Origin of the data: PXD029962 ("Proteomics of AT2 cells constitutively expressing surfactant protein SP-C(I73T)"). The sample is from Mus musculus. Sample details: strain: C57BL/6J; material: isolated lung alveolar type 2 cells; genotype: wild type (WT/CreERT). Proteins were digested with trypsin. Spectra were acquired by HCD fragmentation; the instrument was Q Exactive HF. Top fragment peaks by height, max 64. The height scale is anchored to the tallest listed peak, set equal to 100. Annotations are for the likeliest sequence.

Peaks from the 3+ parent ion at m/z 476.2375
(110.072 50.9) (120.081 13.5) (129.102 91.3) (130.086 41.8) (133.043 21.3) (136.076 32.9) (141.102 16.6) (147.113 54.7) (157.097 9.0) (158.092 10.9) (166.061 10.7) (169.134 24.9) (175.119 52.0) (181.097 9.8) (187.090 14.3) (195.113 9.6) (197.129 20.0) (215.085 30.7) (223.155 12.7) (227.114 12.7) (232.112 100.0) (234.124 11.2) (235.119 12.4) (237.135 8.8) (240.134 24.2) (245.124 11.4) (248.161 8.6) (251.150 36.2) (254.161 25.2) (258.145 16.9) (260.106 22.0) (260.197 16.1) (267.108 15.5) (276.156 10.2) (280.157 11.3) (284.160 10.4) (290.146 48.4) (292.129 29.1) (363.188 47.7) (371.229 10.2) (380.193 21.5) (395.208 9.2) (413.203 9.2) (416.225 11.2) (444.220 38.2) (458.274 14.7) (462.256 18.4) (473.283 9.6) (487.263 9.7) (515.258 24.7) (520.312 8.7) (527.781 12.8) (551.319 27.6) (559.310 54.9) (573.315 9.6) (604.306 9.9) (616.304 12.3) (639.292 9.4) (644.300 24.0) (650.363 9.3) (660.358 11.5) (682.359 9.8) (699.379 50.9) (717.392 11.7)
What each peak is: 147.113 = y1 +K; 260.197 = y2 +I; 551.319 = y4 +YQ; 682.359 = y5 +M; 158.092 = b3^2 +SRA; 444.220 = b4 +E; 515.258 = b5 +A; 644.300 = b6 +E; 129.102 = y1-H2O; 130.086 = y1-NH3; 371.229 = y3-NH3; 227.114 = b2-NH3; 416.225 = a4; 487.263 = a5; 616.304 = a6; 136.076 = imm Y
First choice: SRAEAETMYQIK (99%)
Modifications: none
Elemental formula: C60H99N17O21S
Theoretical neutral mass: 1425.6922 Da
Precursor error: -1.1 ppm
Protein match: Keratin, type II cytoskeletal 8 (Krt8, P11679)
Species: Mus musculus